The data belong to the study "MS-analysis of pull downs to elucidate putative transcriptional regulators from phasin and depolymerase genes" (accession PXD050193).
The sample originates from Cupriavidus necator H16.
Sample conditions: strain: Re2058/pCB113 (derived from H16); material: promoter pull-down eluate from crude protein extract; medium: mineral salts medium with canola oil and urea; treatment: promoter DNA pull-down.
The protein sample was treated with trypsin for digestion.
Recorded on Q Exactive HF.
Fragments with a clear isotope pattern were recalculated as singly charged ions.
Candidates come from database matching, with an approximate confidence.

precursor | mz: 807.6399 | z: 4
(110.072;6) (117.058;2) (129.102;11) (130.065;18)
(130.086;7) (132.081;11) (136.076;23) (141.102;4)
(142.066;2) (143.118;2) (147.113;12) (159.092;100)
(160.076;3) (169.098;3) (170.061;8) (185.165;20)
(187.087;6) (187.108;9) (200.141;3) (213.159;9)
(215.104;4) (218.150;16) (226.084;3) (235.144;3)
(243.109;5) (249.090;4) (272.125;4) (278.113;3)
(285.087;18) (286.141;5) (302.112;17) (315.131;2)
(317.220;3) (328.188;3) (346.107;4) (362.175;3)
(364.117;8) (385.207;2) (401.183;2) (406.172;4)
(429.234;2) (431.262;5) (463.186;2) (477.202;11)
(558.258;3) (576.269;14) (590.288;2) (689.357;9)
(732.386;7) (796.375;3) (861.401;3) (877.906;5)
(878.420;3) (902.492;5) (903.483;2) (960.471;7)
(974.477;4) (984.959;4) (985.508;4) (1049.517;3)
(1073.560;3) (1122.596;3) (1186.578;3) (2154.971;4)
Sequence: LVDTM[Oxidation]IVDGLWDVYNQYHM[Oxidation]GITAENVAK, 50%; LVDTM[Oxidation]LVDGLWDVYNQYHM[Oxidation]GITAENVAK, 50%
The I/L forms fit the peaks equally well.
Fragment annotation, assuming the first:
H immonium: 110.072
y1-H2O: 129.102
y1-NH3: 130.086
Y immonium: 136.076
y1: 147.113
W immonium: 159.092
a2: 185.165
int. VD-CO: 187.108
y2-H2O: 200.141
b2: 213.159
int. VD: 215.104
y2: 218.150
int. NQ: 243.109
int. TM[Oxidation]: 249.090
int. VDG: 272.125
int. YN: 278.113
int. DGL: 286.141
int. WD: 302.112
int. AEN: 315.131
y3: 317.220
b3: 328.188
int. DTM[Oxidation]-H2O: 346.107
int. TM[Oxidation]I: 362.175
int. DTM[Oxidation]: 364.117
int. IVDG: 385.207
int. WDV: 401.183
int. YNQ: 406.172
b4: 429.234
y4: 431.262
int. VDTM[Oxidation]: 463.186
int. DTM[Oxidation]I: 477.202
b5-H2O: 558.258
b5: 576.269
b6: 689.357
y7: 732.386
y14++: 796.375
y15++: 877.906
y9: 902.492
b9: 960.471
y17++: 984.959
y10: 1049.517
b10: 1073.560
y11-CH4SO: 1122.596
y11: 1186.578
y18: 2154.971